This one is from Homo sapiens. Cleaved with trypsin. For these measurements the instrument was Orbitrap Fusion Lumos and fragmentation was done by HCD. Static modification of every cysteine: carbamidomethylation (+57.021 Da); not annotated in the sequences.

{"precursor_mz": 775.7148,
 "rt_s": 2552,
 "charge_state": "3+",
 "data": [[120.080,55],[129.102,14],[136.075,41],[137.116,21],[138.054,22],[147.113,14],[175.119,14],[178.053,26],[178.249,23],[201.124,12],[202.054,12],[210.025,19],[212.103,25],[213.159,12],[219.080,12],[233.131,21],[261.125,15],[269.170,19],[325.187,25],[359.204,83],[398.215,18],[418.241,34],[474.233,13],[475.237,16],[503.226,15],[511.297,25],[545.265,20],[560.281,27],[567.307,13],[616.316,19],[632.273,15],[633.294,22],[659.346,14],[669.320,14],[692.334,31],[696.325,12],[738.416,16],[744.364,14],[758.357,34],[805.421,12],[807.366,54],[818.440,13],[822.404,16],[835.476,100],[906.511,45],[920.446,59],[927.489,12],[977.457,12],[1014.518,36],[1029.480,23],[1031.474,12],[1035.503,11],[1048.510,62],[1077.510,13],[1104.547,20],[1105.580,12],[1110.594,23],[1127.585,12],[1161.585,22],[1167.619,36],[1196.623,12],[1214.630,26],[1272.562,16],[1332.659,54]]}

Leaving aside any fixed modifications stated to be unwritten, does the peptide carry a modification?
Yes, namely a heavy SILAC label on K3 and a heavy SILAC label on K22.

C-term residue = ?
Lysine (K)

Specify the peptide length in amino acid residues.
Number of residues: 22.

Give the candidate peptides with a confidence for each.
- YGK[Label:13C(6)15N(2)]DATNVGDEGGFAPNILENK[Label:13C(6)15N(2)]: 0.99

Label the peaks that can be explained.
y2: 269.170
y3: 398.215
y4: 511.297
y6: 738.416
y7: 835.476
y7²⁺: 418.241
y8: 906.511
y10: 1110.594
y11: 1167.619
b7: 758.357
b10: 1029.480
b13: 1272.562
y1-H2O: 137.116
y7-NH3: 818.440
b21-NH3²⁺: 1077.510
internal PNI: 325.187
immonium F: 120.080
immonium Y: 136.075

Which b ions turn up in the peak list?
b7, b10 and b13.